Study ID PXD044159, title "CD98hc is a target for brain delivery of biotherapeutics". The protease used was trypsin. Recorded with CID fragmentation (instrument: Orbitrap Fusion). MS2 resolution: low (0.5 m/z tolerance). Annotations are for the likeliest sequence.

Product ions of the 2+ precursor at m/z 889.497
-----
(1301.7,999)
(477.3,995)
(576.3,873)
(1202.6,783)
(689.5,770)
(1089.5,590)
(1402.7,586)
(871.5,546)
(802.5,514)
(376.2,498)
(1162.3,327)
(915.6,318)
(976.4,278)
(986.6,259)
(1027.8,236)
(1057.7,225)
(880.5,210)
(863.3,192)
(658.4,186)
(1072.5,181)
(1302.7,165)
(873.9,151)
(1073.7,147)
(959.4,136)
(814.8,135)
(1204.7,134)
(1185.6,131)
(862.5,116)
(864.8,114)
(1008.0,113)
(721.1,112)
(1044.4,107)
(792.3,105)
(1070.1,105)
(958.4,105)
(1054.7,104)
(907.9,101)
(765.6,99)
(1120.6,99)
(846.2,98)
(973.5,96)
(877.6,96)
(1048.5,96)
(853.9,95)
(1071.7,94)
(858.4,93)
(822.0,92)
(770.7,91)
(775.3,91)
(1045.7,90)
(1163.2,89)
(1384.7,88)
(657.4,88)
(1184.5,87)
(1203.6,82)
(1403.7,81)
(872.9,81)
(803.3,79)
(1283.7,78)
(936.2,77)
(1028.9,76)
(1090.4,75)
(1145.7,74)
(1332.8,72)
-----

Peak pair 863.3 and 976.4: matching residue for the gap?
The gap equals 113.1 and corresponds to leucine or isoleucine (L/I), which has a residue mass of 113.1.

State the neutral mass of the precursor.
Computed: 1776.979 Da. Method: (m/z − 1.00728) × 2.

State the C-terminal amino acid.
The residue is lysine (K).

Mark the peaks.
  376.2 y1
  477.3 y2
  576.3 y3
  689.5 y4
  802.5 y5
  915.6 y6
  986.6 y7
  1057.7 y8
  1204.7 y9
  1332.8 y10
  721.1 b6
  792.3 b7
  863.3 b8
  976.4 b9
  1089.5 b10
  1202.6 b11
  1301.7 b12
  1402.7 b13
  846.2 b8-NH3
  958.4 b9-H2O
  959.4 b9-NH3
  1072.5 b10-NH3
  1184.5 b11-H2O
  1185.6 b11-NH3
  1283.7 b12-H2O
  1384.7 b13-H2O
  775.3 b7-NH3 or y12++
  880.5 precursor-H2O++
  1073.7 b10-NH3 isotope
  1090.4 b10 isotope
  1203.6 b11 isotope
  1302.7 b12 isotope
  1403.7 b13 isotope

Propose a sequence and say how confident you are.
NDSEQFAALLLVTK(+229.16)
Estimated probability: 99%
Next best: none close

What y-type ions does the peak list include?
y1, y2, y3, y4, y5, y6, y7, y8, y9 and y10.